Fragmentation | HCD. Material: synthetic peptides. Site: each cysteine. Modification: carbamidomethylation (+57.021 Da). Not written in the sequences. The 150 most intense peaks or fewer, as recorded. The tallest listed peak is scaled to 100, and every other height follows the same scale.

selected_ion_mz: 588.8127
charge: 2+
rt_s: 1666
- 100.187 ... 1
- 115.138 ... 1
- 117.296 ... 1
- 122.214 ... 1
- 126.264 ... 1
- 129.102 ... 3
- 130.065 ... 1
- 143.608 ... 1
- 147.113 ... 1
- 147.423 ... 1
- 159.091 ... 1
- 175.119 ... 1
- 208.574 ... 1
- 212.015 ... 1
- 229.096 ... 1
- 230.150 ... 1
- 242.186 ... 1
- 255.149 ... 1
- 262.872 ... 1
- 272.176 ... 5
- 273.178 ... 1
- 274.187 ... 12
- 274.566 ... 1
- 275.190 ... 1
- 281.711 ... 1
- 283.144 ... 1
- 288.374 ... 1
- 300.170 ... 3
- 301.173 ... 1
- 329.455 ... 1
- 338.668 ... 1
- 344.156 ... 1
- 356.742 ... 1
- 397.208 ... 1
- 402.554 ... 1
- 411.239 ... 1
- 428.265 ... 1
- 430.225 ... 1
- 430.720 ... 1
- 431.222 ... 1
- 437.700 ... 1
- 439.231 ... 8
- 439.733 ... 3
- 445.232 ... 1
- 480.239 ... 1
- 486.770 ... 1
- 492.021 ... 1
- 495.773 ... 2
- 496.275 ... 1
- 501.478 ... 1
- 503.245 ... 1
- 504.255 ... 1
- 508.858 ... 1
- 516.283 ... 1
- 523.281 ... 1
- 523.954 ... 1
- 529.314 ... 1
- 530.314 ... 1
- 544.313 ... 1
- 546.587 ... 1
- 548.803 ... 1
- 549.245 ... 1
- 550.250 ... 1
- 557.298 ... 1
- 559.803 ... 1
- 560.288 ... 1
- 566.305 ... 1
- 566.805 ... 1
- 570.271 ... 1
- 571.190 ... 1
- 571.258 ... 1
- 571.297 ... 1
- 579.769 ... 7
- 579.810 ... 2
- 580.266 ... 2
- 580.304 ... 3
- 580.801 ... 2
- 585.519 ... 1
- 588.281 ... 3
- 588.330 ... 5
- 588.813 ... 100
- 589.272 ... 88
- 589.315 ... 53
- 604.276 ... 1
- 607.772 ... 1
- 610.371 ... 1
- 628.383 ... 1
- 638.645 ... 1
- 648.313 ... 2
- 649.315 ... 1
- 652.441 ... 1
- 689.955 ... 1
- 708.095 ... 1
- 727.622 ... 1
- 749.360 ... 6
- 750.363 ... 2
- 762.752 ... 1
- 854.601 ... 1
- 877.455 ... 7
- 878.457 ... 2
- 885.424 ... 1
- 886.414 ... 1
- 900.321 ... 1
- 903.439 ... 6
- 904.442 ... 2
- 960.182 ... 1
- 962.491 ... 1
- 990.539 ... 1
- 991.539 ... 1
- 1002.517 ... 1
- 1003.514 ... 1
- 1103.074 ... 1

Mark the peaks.
Imm-W: 159.09
y1: 175.12
int KT: 230.15
int LK: 242.19
a2: 272.18
a2 isotope: 273.18
y2: 274.19
y2 isotope: 275.19
b2: 300.17
b2 isotope: 301.17
b3-NH3: 411.24
b3: 428.27
y7-H2O²⁺: 430.23
y7-NH3²⁺: 430.72
y7-NH3²⁺ isotope: 431.22
y7²⁺: 439.23
y7²⁺ isotope: 439.73
y8-H2O²⁺: 486.77
y8²⁺: 495.77
y8²⁺ isotope: 496.28
b4: 529.31
b4 isotope: 530.31
y4: 549.25
y4 isotope: 550.25
p-H2O²⁺: 579.81
p-NH3²⁺: 580.30
p-NH3²⁺ isotope: 580.80
p²⁺: 588.81
p²⁺ isotope: 589.32
b5-H2O: 610.37
b5: 628.38
y5: 648.31
y5 isotope: 649.32
y6: 749.36
y6 isotope: 750.36
y7: 877.46
y7 isotope: 878.46
b7-H2O: 885.42
b7-NH3: 886.41
b7: 903.44
b7 isotope: 904.44
y8: 990.54
y8 isotope: 991.54

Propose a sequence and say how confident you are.
WLKTVCDVR, probability 99%

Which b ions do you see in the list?
b2, b3, b4, b5 and b7.

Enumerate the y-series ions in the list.
y1, y2, y4, y5, y6, y7 and y8.